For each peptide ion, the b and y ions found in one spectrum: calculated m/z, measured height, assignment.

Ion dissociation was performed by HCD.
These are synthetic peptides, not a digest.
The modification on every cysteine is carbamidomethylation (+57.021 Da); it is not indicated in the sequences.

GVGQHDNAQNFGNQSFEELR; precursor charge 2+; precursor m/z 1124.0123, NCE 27
(288.203 | 25) y2;
(479.236 | 50) b5;
(594.263 | 50) b6;
(779.343 | 25) b8;
(780.389 | 25) y6;
(907.402 | 50) b9;
(953.427 | 100) y16^2;
(1021.445 | 25) b10;
(1045.967 | 75) y18^2;
(1079.512 | 75) y9;
(1168.513 | 50) b11;
(1226.580 | 50) y10;
(1340.623 | 50) y11;
(1468.682 | 50) y12;
(1653.762 | 25) y14

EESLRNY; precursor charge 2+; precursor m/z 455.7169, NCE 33
(182.081 | 37) y1;
(259.092 | 7) b2;
(296.124 | 5) y2;
(326.674 | 2) y5^2;
(452.225 | 45) y3;
(565.309 | 24) y4;
(615.310 | 2) b5;
(652.341 | 100) y5;
(729.353 | 4) b6;
(781.384 | 10) y6

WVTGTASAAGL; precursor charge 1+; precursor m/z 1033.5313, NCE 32
(132.102 | 6) y1;
(189.123 | 19) y2;
(260.160 | 30) y3;
(286.155 | 100) b2;
(331.198 | 15) y4;
(387.203 | 54) b3;
(444.224 | 45) b4;
(545.272 | 30) b5;
(590.314 | 6) y7;
(616.309 | 69) b6;
(647.336 | 13) y8;
(703.341 | 19) b7;
(748.384 | 12) y9;
(774.378 | 34) b8;
(845.415 | 30) b9;
(902.437 | 9) b10

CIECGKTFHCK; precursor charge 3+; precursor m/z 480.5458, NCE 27
(147.113 | 4) y1;
(222.605 | 1) y3^2;
(274.122 | 13) b2;
(307.143 | 15) y2;
(346.663 | 4) y5^2;
(403.165 | 4) b3;
(410.710 | 2) y6^2;
(439.221 | 8) y7^2;
(444.202 | 11) y3;
(519.236 | 28) y8^2;
(567.247 | 4) b9^2;
(583.758 | 100) y9^2;
(591.271 | 8) y4;
(640.300 | 27) y10^2;
(647.262 | 3) b10^2;
(692.318 | 14) y5;
(820.413 | 1) y6;
(877.435 | 5) y7;
(1037.466 | 1) y8

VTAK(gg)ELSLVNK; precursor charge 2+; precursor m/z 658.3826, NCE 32
(147.113 | 22) y1;
(201.123 | 31) b2;
(261.156 | 89) y2;
(360.224 | 34) y3;
(473.308 | 23) y4;
(514.298 | 17) b4;
(522.806 | 45) y8^2;
(528.308 | 2) b9^2;
(558.325 | 47) y9^2;
(560.340 | 55) y5;
(585.330 | 2) b10^2;
(608.848 | 35) y10^2;
(643.341 | 13) b5;
(673.424 | 55) y6;
(756.425 | 20) b6;
(802.467 | 100) y7;
(843.457 | 8) b7;
(956.541 | 16) b8;
(1044.605 | 40) y8;
(1055.609 | 9) b9;
(1115.642 | 57) y9;
(1216.690 | 13) y10

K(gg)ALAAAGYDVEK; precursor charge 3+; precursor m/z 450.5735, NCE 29
(147.113 | 14) y1;
(249.655 | 4) b4^2;
(276.155 | 16) y2;
(314.182 | 14) b2;
(327.161 | 5) y5^2;
(375.224 | 20) y3;
(391.190 | 2) y7^2;
(427.266 | 32) b3;
(490.251 | 37) y4;
(498.303 | 48) b4;
(569.341 | 70) b5;
(640.378 | 8) b6;
(653.314 | 21) y5;
(697.399 | 7) b7;
(710.336 | 100) y6;
(781.373 | 41) y7;
(852.410 | 17) y8;
(923.447 | 7) y9

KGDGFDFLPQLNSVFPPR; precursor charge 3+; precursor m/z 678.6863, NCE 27
(175.119 | 5) y1;
(185.116 | 4) y3^2;
(258.650 | 3) y4^2;
(272.172 | 4) y2;
(301.151 | 3) b3;
(369.224 | 52) y3;
(440.714 | 2) b8^2;
(489.240 | 3) b9^2;
(505.241 | 4) b5;
(516.293 | 65) y4;
(553.269 | 11) b10^2;
(577.819 | 60) y10^2;
(609.811 | 11) b11^2;
(615.361 | 23) y5;
(620.267 | 8) b6;
(634.362 | 2) y11^2;
(666.833 | 5) b12^2;
(702.393 | 30) y6;
(710.349 | 17) b13^2;
(759.883 | 1) b14^2;
(767.336 | 29) b7;
(816.436 | 43) y7;
(880.420 | 100) b8;
(929.520 | 19) y8;
(1057.579 | 3) y9;
(1105.531 | 22) b10;
(1154.632 | 10) y10;
(1218.615 | 5) b11

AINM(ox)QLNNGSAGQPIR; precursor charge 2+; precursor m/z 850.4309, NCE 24
(175.119 | 25) y1;
(299.171 | 6) b3;
(385.256 | 100) y3;
(446.207 | 6) b4;
(570.336 | 25) y5;
(574.265 | 19) b5;
(641.373 | 19) y6;
(687.349 | 25) b6;
(701.349 | 19) y13^2;
(728.405 | 12) y7;
(758.370 | 44) y14^2;
(785.426 | 31) y8;
(801.392 | 12) b7;
(899.469 | 25) y9;
(1013.512 | 62) y10;
(1126.596 | 31) y11;
(1254.655 | 25) y12;
(1315.606 | 19) b13

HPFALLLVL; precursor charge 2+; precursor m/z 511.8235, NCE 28
(132.102 | 21) y1;
(231.170 | 22) y2;
(235.119 | 6) b2;
(340.200 | 5) b6^2;
(396.742 | 6) b7^2;
(566.309 | 10) b5;
(679.393 | 52) b6;
(792.477 | 100) b7;
(891.545 | 19) b8

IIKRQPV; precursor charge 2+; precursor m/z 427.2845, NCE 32
(215.139 | 11) y2;
(227.175 | 5) b2;
(314.200 | 13) y5^2;
(370.742 | 27) y6^2;
(499.299 | 17) y4;
(511.371 | 5) b4;
(627.394 | 100) y5;
(639.430 | 7) b5;
(740.478 | 43) y6

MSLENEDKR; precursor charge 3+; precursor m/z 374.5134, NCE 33
(175.119 | 36) y1;
(209.624 | 3) y3^2;
(219.080 | 5) b2;
(303.214 | 100) y2;
(331.167 | 9) y5^2;
(395.688 | 12) y6^2;
(418.241 | 16) y3;
(452.230 | 10) y7^2;
(495.746 | 8) y8^2;
(547.283 | 13) y4;
(661.326 | 46) y5;
(790.369 | 59) y6;
(903.453 | 1) y7

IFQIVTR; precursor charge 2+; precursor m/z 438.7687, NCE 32
(175.119 | 20) y1;
(261.160 | 6) b2;
(488.319 | 2) y4;
(616.378 | 100) y5;
(763.446 | 45) y6